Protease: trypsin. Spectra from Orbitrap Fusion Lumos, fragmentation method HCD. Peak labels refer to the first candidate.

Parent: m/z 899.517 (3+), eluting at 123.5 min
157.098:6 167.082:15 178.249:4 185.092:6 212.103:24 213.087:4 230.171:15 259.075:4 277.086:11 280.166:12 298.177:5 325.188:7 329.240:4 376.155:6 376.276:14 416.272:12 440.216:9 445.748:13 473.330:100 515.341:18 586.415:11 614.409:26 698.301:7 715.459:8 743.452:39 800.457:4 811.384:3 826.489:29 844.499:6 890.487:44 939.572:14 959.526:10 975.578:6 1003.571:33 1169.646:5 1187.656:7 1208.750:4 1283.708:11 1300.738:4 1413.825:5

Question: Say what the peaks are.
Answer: 157.10 (PS-CO internal); 167.08 (PS-H2O internal); 185.09 (PS internal); 212.10 (PN internal); 230.17 (cleaved tag); 259.08 (EM(ox)-H2O internal); 277.09 (EM(ox) internal); 280.17 (LPS-H2O internal); 298.18 (LPS internal); 325.19 (LPN internal); 329.24 (b(1)); 376.16 (VEM(ox) internal); 376.28 (y(1)); 416.27 (b(2)); 440.22 (PNID internal); 473.33 (y(2)); 515.34 (b(3)); 586.42 (y(3)); 614.41 (b(4)); 698.30 (PNIDEE internal); 715.46 (y(4)); 743.45 (b(5)); 826.49 (y(5)-H2O); 844.50 (y(5)); 890.49 (b(6)); 939.57 (b(7)-CH4SO); 959.53 (y(6)); 975.58 (a(7)); 1003.57 (b(7)); 1169.65 (b(9)-H2O); 1187.66 (b(9)); 1283.71 (y(9)); 1300.74 (b(10)); 1413.83 (b(11))

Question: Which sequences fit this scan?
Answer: {"(tmt)-VSVVEM(ox)LPSLLPNIDEEIPK(tmt)": "99%"}

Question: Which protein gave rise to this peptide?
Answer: Dihydrolipoyl dehydrogenase (Dhaf_4074, B8FT67), residues 197 to 216.

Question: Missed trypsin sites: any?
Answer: Count: 0.

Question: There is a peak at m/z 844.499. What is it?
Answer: The peak at m/z 844.499 is the ion y(5), which here means the last 5 residues (EEIPK), charge 1+.

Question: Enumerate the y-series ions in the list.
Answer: y1, y2, y3, y4, y5, y6 and y9.